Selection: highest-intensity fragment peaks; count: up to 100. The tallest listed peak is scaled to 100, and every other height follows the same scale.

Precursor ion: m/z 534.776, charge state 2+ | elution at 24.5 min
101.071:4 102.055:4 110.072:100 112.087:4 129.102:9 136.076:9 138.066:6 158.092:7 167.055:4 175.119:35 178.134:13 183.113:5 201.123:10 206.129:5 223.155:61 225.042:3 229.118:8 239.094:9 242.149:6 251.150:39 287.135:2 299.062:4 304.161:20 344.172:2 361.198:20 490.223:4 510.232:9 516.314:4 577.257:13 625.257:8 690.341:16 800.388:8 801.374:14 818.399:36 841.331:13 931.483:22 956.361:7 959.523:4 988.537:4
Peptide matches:
  HLQLSGEER | confident, 99%
Elemental formula: C44H73N15O16 | Matched intensity: 78% | Cleavages seen: 7 of 8 | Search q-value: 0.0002 | From protein: Acyltransferase (Synpcc7942_1559, Q31MY0) | Stretches of unproven order: G6-E7
Interpreted peaks: 175.119 y1, 304.161 y2, 490.223 y4, 577.257 y5, 690.341 y6, 818.399 y7, 931.483 y8, 251.150 b2, 158.092 y1-NH3, 287.135 y2-NH3, 800.388 y7-H2O, 801.374 y7-NH3, 361.198 b3-H2O, 223.155 a2, 183.113 LS-H2O internal, 201.123 LS internal, 242.149 LQ internal, 101.071 immonium Q, 102.055 immonium E, 110.072 immonium H, 112.087 immonium R-NH3

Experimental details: Biological source: Synechococcus elongatus PCC 7942 = FACHB-805. Experimental condition: strain: PCC 7942; material: isolated thylakoid membranes; genotype: wild type; medium: BG11; treatment: growth light (40 µmol photons m-2 s-1); time: 14 days. Digest: trypsin. Instrument = Q Exactive.